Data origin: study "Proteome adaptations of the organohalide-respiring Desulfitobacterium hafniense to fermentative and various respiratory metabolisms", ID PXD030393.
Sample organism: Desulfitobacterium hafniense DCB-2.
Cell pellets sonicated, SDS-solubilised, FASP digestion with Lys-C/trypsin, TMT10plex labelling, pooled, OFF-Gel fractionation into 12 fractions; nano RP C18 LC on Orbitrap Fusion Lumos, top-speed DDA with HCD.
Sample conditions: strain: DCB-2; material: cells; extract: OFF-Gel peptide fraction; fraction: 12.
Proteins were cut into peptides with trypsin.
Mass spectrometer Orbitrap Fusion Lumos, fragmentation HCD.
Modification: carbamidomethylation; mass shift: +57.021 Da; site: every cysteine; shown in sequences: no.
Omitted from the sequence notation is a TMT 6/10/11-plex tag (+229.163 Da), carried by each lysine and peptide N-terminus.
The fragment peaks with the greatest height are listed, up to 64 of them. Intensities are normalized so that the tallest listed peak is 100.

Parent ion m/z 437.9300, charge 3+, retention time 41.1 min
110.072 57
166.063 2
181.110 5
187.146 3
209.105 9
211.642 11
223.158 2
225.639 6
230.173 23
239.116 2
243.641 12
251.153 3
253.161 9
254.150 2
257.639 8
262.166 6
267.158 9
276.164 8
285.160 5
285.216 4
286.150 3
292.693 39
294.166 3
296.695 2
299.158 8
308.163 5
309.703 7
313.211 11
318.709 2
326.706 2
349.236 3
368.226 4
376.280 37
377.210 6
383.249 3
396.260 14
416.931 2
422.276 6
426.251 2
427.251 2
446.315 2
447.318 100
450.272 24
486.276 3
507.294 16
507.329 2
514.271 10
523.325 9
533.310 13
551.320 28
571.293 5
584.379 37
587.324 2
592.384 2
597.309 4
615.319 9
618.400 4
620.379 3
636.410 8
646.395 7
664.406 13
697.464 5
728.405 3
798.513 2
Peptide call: M[+15.9949]HTIHAK (99%)
Elemental formula: C52[13C]8H100N14[15N]2O14S | Monoisotopic mass: 1310.7535 Da | Precursor mass error: +11.2 ppm | Explained intensity: 68% | Bonds covered: 6 of 6 | Taxon: Desulfitobacterium hafniense | Residues whose order the peaks leave open: none
Assignments: 376.280 y1, 447.318 y2, 584.379 y3, 292.693 y3^2, 697.464 y4, 349.236 y4^2, 798.513 y5, 377.210 b1, 514.271 b2, 257.639 b2^2, 615.319 b3, 308.163 b3^2, 728.405 b4, 450.272 b2-CH4SO, 551.320 b3-CH4SO, 597.309 b3-H2O, 299.158 b3-H2O^2, 664.406 b4-CH4SO, 486.276 a2, 587.324 a3, 181.110 int. HA-CO, 209.105 int. HA, 223.158 int. IH-CO, 239.116 int. HT, 251.153 int. IH, 110.072 imm(H), 230.173 cleaved tag